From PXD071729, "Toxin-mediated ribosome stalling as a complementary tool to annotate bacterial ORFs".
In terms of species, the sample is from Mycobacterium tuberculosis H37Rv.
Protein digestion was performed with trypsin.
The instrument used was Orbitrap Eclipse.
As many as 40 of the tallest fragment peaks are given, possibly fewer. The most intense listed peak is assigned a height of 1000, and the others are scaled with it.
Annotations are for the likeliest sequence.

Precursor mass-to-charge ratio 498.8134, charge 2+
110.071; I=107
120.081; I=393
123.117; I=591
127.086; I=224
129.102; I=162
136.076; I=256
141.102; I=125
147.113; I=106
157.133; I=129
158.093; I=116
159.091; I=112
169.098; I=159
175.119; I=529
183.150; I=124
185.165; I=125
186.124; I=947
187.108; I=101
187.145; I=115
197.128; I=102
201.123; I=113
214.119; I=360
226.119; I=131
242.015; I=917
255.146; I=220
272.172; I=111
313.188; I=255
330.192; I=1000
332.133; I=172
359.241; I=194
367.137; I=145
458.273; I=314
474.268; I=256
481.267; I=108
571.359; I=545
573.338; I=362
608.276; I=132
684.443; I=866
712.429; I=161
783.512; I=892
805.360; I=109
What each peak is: 175.119 -> y1 +R, 272.172 -> y2 +P, 458.273 -> y4 +SV, 571.359 -> y5 +L, 684.443 -> y6 +I, 783.512 -> y7 +V, 214.119 -> b2 +NV, 313.188 -> b3 +V, 158.093 -> y1-NH3, 255.146 -> y2-NH3, 186.124 -> a2, 169.098 -> SV-H2O internal, 187.108 -> SV internal, 197.128 -> VP internal, 201.123 -> LS internal
Likeliest peptide: NVVILSVPR, probability 0.99
Mods: none; Molecular formula: C45H81N13O12; Theoretical neutral mass: 995.6128 Da; Precursor error: -0.5 ppm; Intensity explained: 47%; Backbone bonds with an ion: 6 of 8; Observed mass: 995.612 Da; Stretches of unproven order: N1-V2, S6-V7